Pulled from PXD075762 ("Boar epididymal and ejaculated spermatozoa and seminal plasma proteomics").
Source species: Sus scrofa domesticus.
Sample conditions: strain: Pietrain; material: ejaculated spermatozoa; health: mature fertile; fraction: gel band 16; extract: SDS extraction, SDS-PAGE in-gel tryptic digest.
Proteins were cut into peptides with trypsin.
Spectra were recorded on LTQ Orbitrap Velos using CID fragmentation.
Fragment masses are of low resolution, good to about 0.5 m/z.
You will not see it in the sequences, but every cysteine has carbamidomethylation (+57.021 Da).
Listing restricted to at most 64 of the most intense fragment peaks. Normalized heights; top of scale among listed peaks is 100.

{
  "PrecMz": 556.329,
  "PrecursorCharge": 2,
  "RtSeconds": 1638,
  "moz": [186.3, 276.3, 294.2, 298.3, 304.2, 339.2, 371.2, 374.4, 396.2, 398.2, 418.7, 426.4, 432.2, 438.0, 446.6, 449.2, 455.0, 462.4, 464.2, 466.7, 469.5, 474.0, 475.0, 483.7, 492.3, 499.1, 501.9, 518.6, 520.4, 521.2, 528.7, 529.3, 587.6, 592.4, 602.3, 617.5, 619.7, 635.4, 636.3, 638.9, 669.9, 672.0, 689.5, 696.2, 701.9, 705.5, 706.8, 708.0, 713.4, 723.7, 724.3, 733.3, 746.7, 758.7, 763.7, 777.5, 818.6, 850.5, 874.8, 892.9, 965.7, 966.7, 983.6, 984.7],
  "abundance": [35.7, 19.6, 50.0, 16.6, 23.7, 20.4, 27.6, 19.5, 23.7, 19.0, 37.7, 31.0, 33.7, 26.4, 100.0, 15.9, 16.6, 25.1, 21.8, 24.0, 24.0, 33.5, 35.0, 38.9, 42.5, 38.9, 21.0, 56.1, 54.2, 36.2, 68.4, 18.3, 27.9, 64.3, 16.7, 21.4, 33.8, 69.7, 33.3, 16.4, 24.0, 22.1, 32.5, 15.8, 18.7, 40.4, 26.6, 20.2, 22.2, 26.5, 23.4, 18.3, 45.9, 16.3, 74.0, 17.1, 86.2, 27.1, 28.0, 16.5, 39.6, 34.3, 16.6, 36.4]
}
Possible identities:
* YGKKDLLFK - 0.99
Formula: C54H86N12O13; Bonds covered: 8 of 8; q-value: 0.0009; Protein: Leucine zipper protein 2 (LUZP2, A0A8D0WZU1); Location: 166-174; Order not fixed by the main ion series: none
Peak labels: 276.3 [y2-H2O] | 294.2 [y2] | 446.6 [y7²⁺] | 475.0 [y8²⁺] | 520.4 [y4] | 592.4 [b5] | 635.4 [y5] | 636.3 [y5 M+1] | 705.5 [b6] | 763.7 [y6] | 818.6 [b7] | 965.7 [b8]